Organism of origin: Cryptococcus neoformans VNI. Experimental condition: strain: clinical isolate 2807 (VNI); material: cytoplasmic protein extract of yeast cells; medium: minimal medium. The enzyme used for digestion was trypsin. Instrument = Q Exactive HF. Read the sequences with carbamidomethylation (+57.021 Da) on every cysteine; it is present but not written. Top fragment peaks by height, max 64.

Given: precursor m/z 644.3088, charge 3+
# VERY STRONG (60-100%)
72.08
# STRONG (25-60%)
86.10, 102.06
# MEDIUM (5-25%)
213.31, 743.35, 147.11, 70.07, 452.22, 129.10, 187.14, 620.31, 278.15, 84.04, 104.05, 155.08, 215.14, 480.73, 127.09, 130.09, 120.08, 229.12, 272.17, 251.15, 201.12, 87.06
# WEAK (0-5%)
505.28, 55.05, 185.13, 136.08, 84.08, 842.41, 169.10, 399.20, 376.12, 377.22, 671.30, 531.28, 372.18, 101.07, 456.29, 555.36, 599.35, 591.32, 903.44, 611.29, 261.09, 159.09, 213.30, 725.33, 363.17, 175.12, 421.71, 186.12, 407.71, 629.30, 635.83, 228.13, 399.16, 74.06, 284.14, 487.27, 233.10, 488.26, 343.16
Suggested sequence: LHGYGTNVEGPWDQVMK
Posterior probability: 0.99
Formula: C86H127N23O26S
Calculated mass: 1929.9043 Da
Mass error: +0.1 ppm
Matched intensity: 78%
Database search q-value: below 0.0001
Protein: Thiamine-binding protein domain-containing protein (CNAG_06669, J9VTN7)
Residues: 43-59
Peak labels: {"72.08": "immonium V", "86.10": "immonium L/I", "102.06": "immonium E", "743.35": "b7", "147.11": "y1", "70.07": "immonium P", "452.22": "y7++", "129.10": "y1-H2O", "620.31": "y5", "278.15": "y2", "84.04": "immonium E-H2O", "104.05": "immonium M", "155.08": "int. GP", "480.73": "y8++", "127.09": "int. GP-CO", "130.09": "y1-NH3", "229.12": "int. VE", "251.15": "b2", "201.12": "int. VE-CO", "87.06": "immonium N", "505.28": "y4", "136.08": "immonium Y", "84.08": "immonium K-NH3", "842.41": "b8", "377.22": "y3", "372.18": "b7++", "101.07": "immonium Q", "903.44": "y7", "611.29": "b6-H2O", "159.09": "immonium W", "725.33": "b7-H2O", "363.17": "b7-H2O++", "421.71": "b8++", "629.30": "b6", "228.13": "int. QV", "399.16": "int. PWD", "74.06": "y1++", "284.14": "int. PW", "487.27": "y4-H2O", "488.26": "y4-NH3", "343.16": "int. NVE"}